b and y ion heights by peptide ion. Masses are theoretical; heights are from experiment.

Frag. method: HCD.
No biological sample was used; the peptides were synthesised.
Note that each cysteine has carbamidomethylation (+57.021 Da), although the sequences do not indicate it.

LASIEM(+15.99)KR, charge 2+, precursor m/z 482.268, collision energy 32
#1 (779.408 100) "y6"
#2 (390.208 69) "y6^2"
#3 (425.726 62) "y7^2"
#4 (185.128 49) "b2"
#5 (579.292 48) "y4"
#6 (850.445 30) "y7"
#7 (692.376 23) "y5"
#8 (272.160 17) "b3"
#9 (175.119 15) "y1"
#10 (346.692 12) "y5^2"
#11 (303.214 6) "y2"
#12 (290.150 2) "y4^2"

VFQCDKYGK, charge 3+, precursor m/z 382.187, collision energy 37
#1 (204.134 100) "y2"
#2 (367.198 86) "y3"
#3 (147.113 51) "y1"
#4 (495.293 30) "y4"
#5 (770.350 23) "y6"
#6 (247.144 18) "b2"
#7 (610.320 18) "y5"
#8 (650.260 8) "b5"
#9 (385.679 6) "y6^2"
#10 (248.150 5) "y4^2"
#11 (898.409 2) "y7"
#12 (305.663 2) "y5^2"
#13 (449.708 1) "y7^2"
#14 (535.233 1) "b4"
#15 (375.203 1) "b3"

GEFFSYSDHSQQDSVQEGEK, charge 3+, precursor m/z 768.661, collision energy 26
#1 (912.388 100) "y16^2"
#2 (985.922 55) "y17^2"
#3 (986.403 38) "b17^2"
#4 (1059.456 37) "y18^2"
#5 (868.872 31) "y15^2"
#6 (787.340 20) "y14^2"
#7 (187.071 19) "b2"
#8 (334.140 18) "b3"
#9 (590.278 14) "y5"
#10 (686.310 12) "y12^2"
#11 (776.378 11) "y7"
#12 (1234.555 5) "y11"
#13 (147.113 4) "y1"
#14 (333.177 4) "y3"